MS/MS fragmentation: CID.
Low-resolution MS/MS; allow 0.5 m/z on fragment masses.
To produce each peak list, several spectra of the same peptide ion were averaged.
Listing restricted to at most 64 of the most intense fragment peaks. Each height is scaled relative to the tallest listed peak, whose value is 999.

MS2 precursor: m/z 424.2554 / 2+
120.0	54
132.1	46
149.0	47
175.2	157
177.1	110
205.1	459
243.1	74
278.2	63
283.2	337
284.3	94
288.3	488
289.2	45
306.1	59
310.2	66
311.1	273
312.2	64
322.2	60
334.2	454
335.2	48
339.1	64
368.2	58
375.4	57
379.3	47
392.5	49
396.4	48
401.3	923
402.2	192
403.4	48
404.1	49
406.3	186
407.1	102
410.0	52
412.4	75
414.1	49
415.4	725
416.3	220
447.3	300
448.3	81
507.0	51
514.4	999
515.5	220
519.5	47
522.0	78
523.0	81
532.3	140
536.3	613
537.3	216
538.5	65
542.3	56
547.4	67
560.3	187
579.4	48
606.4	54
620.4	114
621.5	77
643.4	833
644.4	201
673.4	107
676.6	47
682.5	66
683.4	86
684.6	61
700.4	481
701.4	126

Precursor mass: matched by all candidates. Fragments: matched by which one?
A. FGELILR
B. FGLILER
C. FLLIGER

Answer: A

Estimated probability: 98%
Annotation: 175.2 [y1], 177.1 [a2], 205.1 [b2], 288.3 [y2], 306.1 [a3], 322.2 [y5^2+], 334.2 [b3], 401.3 [y3], 402.2 [y3 iso1], 415.4 [p-18^2+], 447.3 [b4], 448.3 [b4 iso1], 514.4 [y4], 515.5 [y4 iso1], 532.3 [a5], 542.3 [b5-18], 560.3 [b5], 643.4 [y5], 644.4 [y5 iso1], 673.4 [b6], 682.5 [y6-18], 683.4 [y6-17], 700.4 [y6], 701.4 [y6 iso1]